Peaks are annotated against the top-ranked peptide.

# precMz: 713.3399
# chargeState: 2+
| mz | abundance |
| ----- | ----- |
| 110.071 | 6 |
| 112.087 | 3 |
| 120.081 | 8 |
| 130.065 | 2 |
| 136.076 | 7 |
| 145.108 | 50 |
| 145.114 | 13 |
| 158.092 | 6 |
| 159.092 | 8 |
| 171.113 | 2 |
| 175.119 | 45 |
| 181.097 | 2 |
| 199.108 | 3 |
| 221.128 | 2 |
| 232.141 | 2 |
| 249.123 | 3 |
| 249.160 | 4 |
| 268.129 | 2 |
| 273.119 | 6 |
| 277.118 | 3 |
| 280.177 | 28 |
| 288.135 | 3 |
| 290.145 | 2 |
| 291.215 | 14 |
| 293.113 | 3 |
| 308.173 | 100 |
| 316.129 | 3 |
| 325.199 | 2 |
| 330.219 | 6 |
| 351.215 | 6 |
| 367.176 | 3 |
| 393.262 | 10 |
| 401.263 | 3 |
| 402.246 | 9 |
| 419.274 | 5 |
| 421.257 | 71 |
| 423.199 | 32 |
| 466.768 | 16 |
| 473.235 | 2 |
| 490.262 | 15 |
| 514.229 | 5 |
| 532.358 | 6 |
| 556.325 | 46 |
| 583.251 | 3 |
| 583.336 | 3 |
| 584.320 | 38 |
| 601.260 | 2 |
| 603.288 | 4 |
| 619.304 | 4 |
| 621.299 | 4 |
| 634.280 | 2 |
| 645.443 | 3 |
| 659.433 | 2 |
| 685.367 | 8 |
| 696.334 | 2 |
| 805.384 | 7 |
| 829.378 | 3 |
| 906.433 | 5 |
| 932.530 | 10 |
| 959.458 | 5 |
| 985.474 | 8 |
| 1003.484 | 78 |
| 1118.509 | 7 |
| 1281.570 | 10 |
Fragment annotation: 175.119 [y1 +R], 290.145 [y2 +D], 490.262 [y4 +SL], 619.304 [y5 +E], 805.384 [y6 +W], 906.433 [y7 +T], 1003.484 [y8 +P], 1118.509 [y9 +D], 308.173 [b1 +[iTRAQ4plex]-Y], 423.199 [b2 +D], 621.299 [b4 +PT], 158.092 [y1-NH3], 273.119 [y2-NH3], 473.235 [y4-NH3], 985.474 [y8-H2O], 603.288 [b4-H2O], 280.177 [a1], 171.113 [internal PT-CO], 181.097 [internal PT-H2O], 199.108 [internal PT], 288.135 [internal TW], 316.129 [internal WE], 514.229 [internal PTWE], 601.260 [internal PTWES], 112.087 [imm R-NH3], 136.076 [imm Y], 159.092 [imm W], 145.108 [intact tag]
Possible identities:
  [iTRAQ4plex]-YDPTWESLDR, probability 0.99
Calculated monoisotopic mass: 1424.6694 Da; Share of listed intensity explained: 57%; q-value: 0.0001; Source protein: Plasma alpha-L-fucosidase (Fuca2, Q99KR8); Location: 28-37; Neutral mass: 1424.665 Da

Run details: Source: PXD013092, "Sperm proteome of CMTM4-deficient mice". The biological source of the sample is Mus musculus. The peptides come from proteins digested with trypsin. MS used: Q Exactive.